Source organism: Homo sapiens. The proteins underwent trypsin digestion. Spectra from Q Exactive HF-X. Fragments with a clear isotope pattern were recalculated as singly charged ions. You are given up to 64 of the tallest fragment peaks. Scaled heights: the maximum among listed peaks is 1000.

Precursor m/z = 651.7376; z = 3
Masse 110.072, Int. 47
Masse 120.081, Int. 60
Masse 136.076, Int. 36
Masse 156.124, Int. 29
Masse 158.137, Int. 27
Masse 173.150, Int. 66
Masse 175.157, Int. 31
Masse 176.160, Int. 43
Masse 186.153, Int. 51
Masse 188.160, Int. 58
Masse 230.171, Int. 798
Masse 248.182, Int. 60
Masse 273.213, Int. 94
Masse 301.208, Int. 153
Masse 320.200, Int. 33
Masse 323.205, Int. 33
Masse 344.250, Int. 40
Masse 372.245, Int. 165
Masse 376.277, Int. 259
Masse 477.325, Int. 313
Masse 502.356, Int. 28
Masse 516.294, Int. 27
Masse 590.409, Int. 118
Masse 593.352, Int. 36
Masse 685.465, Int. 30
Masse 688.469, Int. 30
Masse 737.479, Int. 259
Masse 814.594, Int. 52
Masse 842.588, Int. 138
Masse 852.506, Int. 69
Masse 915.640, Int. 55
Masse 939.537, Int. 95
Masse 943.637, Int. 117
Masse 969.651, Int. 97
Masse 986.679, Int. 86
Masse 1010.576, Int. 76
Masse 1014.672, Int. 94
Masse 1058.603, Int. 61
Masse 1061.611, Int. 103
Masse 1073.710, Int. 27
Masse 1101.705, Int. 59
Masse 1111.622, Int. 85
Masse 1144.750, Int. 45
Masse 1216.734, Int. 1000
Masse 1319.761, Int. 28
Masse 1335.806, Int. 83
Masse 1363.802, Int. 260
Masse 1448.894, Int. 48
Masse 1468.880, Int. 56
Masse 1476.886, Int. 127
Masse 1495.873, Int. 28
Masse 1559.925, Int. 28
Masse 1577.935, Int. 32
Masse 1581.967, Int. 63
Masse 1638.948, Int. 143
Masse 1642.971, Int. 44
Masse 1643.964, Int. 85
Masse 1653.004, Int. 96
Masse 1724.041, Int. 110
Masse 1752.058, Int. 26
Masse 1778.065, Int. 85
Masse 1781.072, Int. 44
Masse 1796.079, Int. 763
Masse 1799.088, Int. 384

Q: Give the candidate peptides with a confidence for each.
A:
1. [TMT6plex]-AALK[TMT6plex]TASDFITK[TMT6plex] (99%)

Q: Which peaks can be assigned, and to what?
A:
y1 376.277
y2 477.325
y3 590.409
y4 737.479
y5 852.506
y6 939.537
y7 1010.576
y8 1111.622
y9 1468.880
y10 1581.967
y11 1653.004
b1 301.208
b2 372.245
b4 842.588
b5 943.637
b6 1014.672
b7 1101.705
b8 1216.734
b9 1363.802
b10 1476.886
b11 1577.935
b11-H2O 1559.925
a1 273.213
a2 344.250
a4 814.594
a5 915.640
a6 986.679
a7 1073.710
a9 1335.806
a10 1448.894
imm. F 120.081
intact tag 230.171